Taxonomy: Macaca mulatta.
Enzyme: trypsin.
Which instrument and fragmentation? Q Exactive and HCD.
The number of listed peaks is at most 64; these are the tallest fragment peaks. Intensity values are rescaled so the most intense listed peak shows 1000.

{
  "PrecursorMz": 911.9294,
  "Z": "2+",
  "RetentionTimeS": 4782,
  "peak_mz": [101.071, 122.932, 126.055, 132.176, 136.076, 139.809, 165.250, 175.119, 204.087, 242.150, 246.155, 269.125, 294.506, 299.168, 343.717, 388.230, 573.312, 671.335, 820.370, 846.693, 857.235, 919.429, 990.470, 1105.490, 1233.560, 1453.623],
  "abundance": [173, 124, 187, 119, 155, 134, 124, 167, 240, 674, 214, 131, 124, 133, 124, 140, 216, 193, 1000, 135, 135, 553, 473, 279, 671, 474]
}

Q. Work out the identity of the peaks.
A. a2 101.071, imm. Y 136.076, y1 175.119, b3 242.150, y2 246.155, LQG internal 299.168, y4 388.230, y6 573.312, y8 820.370, y9 919.429, y10 990.470, y11 1105.490, y12 1233.560, y14 1453.623

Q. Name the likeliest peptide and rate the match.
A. GALQGYQDAVC(cam)SGQAAAR (confidence 99%)

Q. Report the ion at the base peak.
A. The signal at m/z 820.370 corresponds to y8, namely the last 8 residues (CSGQAAAR), charge 1+.

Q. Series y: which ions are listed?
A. y1, y2, y4, y6, y8, y9, y10, y11, y12 and y14.

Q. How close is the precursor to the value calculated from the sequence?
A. The calculated value is m/z 911.9287, and the resulting error is +0.8 ppm.